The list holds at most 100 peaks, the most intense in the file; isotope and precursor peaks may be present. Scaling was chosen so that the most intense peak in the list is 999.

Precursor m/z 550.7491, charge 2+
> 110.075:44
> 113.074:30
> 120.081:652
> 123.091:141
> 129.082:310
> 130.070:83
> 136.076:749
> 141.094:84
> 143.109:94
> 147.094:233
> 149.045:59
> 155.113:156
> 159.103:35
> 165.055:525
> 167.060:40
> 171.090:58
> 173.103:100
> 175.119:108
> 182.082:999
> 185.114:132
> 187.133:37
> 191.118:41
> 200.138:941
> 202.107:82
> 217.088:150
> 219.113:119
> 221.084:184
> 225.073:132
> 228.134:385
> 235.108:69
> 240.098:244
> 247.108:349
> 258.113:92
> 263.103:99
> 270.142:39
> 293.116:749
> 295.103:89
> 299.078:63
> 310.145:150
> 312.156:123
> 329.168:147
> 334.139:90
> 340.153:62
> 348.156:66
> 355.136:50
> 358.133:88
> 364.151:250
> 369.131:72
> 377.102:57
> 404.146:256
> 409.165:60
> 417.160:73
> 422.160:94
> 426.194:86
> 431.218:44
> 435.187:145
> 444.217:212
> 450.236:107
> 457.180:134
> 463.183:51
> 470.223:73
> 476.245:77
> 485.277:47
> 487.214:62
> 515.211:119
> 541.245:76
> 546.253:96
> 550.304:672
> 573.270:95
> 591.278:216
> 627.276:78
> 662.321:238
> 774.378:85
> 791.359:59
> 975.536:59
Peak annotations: 182.08 (y1 +Y), 310.15 (y2 +Q), 228.13 (b2 +NL), 444.22 (b4 +TD), 591.28 (b5 +F), 662.32 (b6 +A), 791.36 (b7 +E), 293.12 (y2-NH3), 422.16 (y3-NH3), 312.16 (b3-NH3), 426.19 (b4-H2O), 573.27 (b5-H2O), 200.14 (a2), 191.12 (int(FA-CO)), 219.11 (int(FA)), 235.11 (int(DF-CO)), 263.10 (int(DF)), 334.14 (int(DFA)), 348.16 (int(FAE)), 364.15 (int(TDF)), 435.19 (int(TDFA)), 463.18 (int(DFAE)), 120.08 (immonium F), 136.08 (immonium Y)
Candidates:
#1 NLTDFAEQY (confidence 0.99)
Mods: none
Precursor mass error: +1.3 ppm
Bonds covered: 6 of 8
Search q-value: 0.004
Source protein: Apolipoprotein B-100 (APOB, P04114)
Precursor neutral mass: 1099.484 Da

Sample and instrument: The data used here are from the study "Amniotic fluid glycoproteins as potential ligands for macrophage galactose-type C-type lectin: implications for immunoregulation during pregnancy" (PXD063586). Organism of origin: Homo sapiens. Conditions of this sample: material: amniotic fluid. Proteolysis was carried out with trypsin. Acquired on Orbitrap Exploris 480.